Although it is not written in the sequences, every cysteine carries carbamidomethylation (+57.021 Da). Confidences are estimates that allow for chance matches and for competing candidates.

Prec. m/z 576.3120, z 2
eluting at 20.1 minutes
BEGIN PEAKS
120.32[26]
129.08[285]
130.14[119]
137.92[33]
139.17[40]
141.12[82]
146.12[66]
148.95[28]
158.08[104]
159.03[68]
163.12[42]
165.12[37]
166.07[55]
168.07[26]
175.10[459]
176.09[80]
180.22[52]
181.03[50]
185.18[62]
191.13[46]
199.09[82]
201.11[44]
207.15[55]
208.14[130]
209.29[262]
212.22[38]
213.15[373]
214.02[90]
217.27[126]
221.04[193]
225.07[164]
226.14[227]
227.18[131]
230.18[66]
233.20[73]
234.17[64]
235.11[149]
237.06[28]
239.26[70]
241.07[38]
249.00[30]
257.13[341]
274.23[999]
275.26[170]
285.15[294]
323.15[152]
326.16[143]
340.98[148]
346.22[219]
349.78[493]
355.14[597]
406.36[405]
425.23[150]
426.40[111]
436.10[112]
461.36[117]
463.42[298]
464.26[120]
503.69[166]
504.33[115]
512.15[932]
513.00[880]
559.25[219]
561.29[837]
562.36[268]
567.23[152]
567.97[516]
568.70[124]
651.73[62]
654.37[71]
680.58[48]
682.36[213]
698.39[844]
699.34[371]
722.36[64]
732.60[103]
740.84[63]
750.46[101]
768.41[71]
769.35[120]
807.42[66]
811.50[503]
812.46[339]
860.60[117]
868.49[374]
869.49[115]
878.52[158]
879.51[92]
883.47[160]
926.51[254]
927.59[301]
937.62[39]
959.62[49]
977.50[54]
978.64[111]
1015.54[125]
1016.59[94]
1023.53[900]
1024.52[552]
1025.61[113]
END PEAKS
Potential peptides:
#1 KPDLHGTEVR, high
Theoretical neutral mass: 1150.6095 Da | Mass error: -0.0 ppm | Matched intensity: 47% | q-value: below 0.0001 | Source protein: Topoisomerase subunit TopoN (topoN, A0QPN2) | Taxon: Mycolicibacterium smegmatis
Peaks accounted for:
  158.08 y1-NH3
  175.10 y1
  208.14 b2-H2O
  226.14 b2
  274.23 y2
  323.15 b3-H2O
  349.78 y6 2+
  406.36 y7 2+
  504.33 y4
  512.15 y9 2+
  561.29 y5
  562.36 y5 isotope
  567.23 parent-H2O 2+
  698.39 y6
  699.34 y6 isotope
  811.50 y7
  812.46 y7 isotope
  878.52 b8
  879.51 b8 isotope
  926.51 y8
  959.62 b9-H2O
  977.50 b9
  1023.53 y9
  1024.52 y9 isotope

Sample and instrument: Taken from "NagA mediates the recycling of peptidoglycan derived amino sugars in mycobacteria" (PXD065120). Species: Mycolicibacterium smegmatis. Recorded for this sample: material: whole cells; medium: Middlebrook 7H9; time: mid-exponential phase (OD600 0.8); genotype: wild type. The proteins were cleaved with trypsin. Recorded on Orbitrap Fusion. Fragment tolerance: 0.5 m/z.